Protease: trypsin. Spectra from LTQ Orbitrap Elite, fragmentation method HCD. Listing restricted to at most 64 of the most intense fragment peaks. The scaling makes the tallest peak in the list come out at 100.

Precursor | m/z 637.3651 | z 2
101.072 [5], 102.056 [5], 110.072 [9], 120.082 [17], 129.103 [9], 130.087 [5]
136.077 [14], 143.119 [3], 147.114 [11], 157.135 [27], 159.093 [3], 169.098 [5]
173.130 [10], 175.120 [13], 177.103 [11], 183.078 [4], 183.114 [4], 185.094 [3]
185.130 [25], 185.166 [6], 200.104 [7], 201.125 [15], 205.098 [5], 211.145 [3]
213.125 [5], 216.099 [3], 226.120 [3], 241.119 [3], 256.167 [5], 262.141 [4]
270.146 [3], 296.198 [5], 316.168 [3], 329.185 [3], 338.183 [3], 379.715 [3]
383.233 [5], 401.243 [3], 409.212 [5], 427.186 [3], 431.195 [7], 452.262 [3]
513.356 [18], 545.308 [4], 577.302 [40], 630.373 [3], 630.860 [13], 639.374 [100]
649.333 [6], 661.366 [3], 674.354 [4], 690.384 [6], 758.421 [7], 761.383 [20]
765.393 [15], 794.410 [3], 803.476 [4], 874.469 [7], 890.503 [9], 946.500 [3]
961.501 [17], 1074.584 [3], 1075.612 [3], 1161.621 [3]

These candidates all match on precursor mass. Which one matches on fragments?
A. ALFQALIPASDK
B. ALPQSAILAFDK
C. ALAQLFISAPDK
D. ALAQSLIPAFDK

It's D: ALAQSLIPAFDK.

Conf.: 0.99
Peak assignments: y5 (577.302) | a2 (157.135) | b2 (185.130) | immonium F (120.082) | y1 (147.114) | y1-H2O (129.103) | y8 (890.503) | int(PAFD) (431.195) | y6 (690.384) | immonium Q (101.072) | y1-NH3 (130.087) | b3 (256.167) | y3 (409.212) | y2 (262.141) | y10++ (545.308) | y7 (803.476) | int(PAF) (316.168) | int(QSL) (329.185)